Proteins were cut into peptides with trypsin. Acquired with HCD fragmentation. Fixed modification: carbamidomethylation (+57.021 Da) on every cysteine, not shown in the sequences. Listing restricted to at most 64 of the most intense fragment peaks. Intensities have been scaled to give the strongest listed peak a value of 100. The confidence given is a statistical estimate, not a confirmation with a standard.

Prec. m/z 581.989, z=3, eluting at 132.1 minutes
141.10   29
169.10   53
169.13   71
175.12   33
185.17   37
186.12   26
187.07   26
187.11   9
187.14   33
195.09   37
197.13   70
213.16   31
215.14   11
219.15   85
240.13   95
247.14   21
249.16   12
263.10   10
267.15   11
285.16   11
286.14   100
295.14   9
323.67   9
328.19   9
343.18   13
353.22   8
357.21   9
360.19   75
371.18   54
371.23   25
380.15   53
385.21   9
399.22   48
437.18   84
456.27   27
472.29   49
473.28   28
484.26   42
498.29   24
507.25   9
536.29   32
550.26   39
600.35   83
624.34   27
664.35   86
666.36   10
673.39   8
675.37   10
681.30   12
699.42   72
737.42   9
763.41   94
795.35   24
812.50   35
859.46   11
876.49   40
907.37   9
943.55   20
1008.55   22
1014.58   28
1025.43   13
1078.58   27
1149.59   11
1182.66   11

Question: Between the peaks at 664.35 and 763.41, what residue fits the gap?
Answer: The gap comes to 99.06. The residue that fits is valine (V), residue mass 99.07.

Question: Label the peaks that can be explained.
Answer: 175.12 [y1] | 536.29 [y4] | 664.35 [y5] | 763.41 [y6] | 876.49 [y7] | 1078.58 [y9] | 187.07 [b2] | 286.14 [b3] | 399.22 [b4] | 498.29 [b5] | 737.42 [b8] | 472.29 [y4-CH4SO] | 600.35 [y5-CH4SO] | 323.67 [y5-H2O(2+)] | 699.42 [y6-CH4SO] | 812.50 [y7-CH4SO] | 1014.58 [y9-CH4SO] | 240.13 [internal PAA] | 328.19 [internal DVI] | 371.18 [internal PAAM] | 484.26 [internal PAAML]

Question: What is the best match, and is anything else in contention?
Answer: ADVIVPAAMLVQTIM[+15.9949]R (very high, 99%)